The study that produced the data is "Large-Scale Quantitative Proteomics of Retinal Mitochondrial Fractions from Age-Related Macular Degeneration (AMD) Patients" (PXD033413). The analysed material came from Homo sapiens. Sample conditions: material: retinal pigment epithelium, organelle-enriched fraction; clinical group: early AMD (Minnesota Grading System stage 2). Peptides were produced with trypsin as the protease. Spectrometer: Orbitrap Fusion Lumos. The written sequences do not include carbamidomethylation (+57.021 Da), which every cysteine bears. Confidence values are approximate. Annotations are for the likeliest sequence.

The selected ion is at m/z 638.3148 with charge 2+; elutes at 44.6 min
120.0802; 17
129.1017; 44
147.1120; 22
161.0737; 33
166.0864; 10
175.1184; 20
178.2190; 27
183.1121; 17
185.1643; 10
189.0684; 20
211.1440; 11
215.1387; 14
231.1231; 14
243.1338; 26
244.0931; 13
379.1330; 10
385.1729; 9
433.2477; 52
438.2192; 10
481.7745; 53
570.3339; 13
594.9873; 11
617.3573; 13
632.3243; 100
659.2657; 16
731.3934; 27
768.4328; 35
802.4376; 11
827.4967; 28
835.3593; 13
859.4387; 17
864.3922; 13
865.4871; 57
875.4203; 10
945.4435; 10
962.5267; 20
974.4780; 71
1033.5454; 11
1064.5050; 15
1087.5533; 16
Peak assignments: y1 +K 147.1120, y6 632.3243, y7 +V 731.3934, y8 +A 802.4376, y9 +G 859.4387, y10 +N(deam) 974.4780, y11 +L 1087.5533, b2 +GM 189.0684, y1-H2O 129.1017, a2 161.0737, int(N(deam)GA) 244.0931, int(PSEA) 385.1729
Sequence: GMLN(deam)GAVPSEATK
Estimated confidence: 99%
Mass error: -2.0 ppm; Intensity explained: 41%; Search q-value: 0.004; Organism: Homo sapiens; Stretches of unproven order: G1-M2, P8-T12